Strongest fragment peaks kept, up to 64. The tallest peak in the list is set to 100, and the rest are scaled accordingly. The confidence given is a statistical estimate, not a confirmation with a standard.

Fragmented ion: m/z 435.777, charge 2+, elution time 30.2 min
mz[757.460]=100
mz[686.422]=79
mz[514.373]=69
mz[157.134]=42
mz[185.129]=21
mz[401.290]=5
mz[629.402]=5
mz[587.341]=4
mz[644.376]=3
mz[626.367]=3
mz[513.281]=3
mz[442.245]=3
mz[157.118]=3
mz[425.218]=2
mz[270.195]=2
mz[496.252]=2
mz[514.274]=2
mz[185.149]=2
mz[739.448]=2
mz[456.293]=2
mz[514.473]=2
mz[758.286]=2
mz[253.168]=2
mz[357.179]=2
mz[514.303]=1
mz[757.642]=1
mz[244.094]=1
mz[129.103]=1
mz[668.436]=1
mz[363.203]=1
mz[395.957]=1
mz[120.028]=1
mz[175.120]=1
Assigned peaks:
m/z 401.290: y3
m/z 514.373: y4
m/z 629.402: y5
m/z 686.422: y6
m/z 757.460: y7
m/z 185.129: b2
m/z 357.179: b4
m/z 626.367: b6
m/z 739.448: b7
m/z 157.134: a2
m/z 244.094: AGD internal
m/z 270.195: LR internal
m/z 442.245: GDLR internal
Possible identities:
1) IAGDLRLL (very high, 99%)
Molecular formula: C39H71N11O11
Intensity explained: 90%
Bond coverage: 7 of 7
Measured neutral mass: 869.539 Da
Specificity: one end was not made by the enzyme

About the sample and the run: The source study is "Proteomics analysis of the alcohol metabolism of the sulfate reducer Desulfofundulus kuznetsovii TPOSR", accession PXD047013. Organism: Desulfofundulus sp. TPOSR. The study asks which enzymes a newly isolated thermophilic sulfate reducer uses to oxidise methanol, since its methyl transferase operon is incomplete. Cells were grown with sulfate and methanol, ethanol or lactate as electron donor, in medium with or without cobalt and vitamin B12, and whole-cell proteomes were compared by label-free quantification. Sample details: strain: TPOSR (DSM 110707); genome: GCF_011393055.1; material: cells; treatment: methanol (20 mM) as electron donor; time: mid-exponential phase. Protease used: trypsin. Measured on Orbitrap Exploris 480 (HCD).